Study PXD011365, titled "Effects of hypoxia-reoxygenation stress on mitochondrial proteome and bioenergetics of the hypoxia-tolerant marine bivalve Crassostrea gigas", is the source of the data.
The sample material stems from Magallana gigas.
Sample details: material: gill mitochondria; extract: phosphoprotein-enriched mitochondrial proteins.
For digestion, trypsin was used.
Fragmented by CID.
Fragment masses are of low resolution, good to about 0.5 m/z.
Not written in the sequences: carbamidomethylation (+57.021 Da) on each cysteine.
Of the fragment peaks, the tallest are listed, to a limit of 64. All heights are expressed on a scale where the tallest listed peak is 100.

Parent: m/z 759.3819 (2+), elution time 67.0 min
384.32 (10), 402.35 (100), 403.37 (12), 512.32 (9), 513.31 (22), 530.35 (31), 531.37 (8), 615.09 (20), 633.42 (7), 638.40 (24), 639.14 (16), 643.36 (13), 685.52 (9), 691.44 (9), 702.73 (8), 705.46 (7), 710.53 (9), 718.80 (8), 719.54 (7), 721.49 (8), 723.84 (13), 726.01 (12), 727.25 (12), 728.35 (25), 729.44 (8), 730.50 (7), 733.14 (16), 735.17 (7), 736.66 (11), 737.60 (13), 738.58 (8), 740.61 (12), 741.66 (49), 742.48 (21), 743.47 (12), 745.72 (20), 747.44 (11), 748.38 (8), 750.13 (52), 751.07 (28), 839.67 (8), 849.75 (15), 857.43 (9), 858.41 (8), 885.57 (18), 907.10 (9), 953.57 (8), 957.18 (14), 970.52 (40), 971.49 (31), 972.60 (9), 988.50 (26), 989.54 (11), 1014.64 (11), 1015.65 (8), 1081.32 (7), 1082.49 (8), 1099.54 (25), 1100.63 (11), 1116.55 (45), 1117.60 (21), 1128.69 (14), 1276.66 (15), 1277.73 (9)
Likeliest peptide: EIFNEQNIQPTGK
P(correct): 0.99
Alternatives: none in contention
PTMs: none; Molecular formula: C66H104N18O23; Precursor error: -1.9 ppm; Measured neutral mass: 1516.749 Da
Fragment ions:
384.32,y4-H2O
402.35,y4
403.37,y4 isotope
512.32,y5-H2O
513.31,y5-NH3
530.35,y5
531.37,y5 isotope
633.42,b5
638.40,y11^2
643.36,y6
750.13,p-H2O^2
857.43,b7-H2O
885.57,y8
970.52,b8-H2O
971.49,b8-H2O isotope
988.50,b8
989.54,b8 isotope
1014.64,y9
1015.65,y9 isotope
1099.54,b9-NH3
1100.63,b9-NH3 isotope
1116.55,b9
1117.60,b9 isotope
1128.69,y10